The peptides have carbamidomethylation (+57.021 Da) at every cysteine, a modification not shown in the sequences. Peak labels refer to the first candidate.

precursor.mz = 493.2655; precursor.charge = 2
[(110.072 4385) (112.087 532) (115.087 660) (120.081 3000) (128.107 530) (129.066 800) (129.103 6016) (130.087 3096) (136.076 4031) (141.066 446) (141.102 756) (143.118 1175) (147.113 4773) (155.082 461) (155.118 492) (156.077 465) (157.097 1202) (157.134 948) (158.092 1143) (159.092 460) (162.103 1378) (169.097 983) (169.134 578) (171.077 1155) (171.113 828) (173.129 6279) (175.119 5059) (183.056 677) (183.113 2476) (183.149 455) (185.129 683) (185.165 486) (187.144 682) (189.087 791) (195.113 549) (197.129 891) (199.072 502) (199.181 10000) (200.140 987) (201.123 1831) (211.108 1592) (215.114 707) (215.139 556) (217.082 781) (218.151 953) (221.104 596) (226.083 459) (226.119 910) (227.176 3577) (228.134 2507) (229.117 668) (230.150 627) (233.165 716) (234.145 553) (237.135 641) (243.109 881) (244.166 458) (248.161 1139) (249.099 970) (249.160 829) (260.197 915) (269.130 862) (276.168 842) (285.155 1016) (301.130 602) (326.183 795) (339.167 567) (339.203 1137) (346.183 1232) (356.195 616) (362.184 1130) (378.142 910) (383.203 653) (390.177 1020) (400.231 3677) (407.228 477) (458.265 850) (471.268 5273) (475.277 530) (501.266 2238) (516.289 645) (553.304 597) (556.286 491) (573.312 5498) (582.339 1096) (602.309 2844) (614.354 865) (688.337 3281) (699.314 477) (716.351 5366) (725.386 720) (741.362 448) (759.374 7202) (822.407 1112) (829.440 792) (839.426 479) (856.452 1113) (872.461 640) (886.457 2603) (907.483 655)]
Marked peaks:
| m/z | ion |
|---|---|
| 175.12 | y_1+ |
| 400.23 | y_4+ |
| 471.27 | y_5+ |
| 602.31 | y_6+ |
| 716.35 | y_7+ |
| 829.44 | y_8+ |
| 886.46 | y_9+ |
| 157.10 | b_2+ |
| 158.09 | y_1-NH3+ |
| 326.18 | y_3-NH3+ |
| 383.20 | y_4-NH3+ |
| 129.10 | a_2+ |
| 226.12 | internal-AGP |
| 285.16 | internal-GLN |
| 112.09 | immonium R-NH3 |
Top candidate: VGLNMAGPAR (confidence 99%)
Modified residues: none
Elemental formula: C41H72N14O12S
Calculated mass: 984.5175 Da
Explained intensity: 24%
Backbone bonds with an ion: 7 of 9
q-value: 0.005
Protein match: 26S proteasome non-ATPase regulatory subunit 9 (LOC118277578, A0A9R0EQJ6)
Taxon: Spodoptera frugiperda

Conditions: Species listed for the study: Spodoptera frugiperda and Trichoplusia ni. Sample conditions: strain: Sf21; material: cells; extract: tryptic peptides, high pH reversed-phase prefractionated; method: MaxQuant Andromeda peak list, HCD FTMS. The proteins underwent trypsin digestion. Note that fragments of known charge are reported as if singly charged.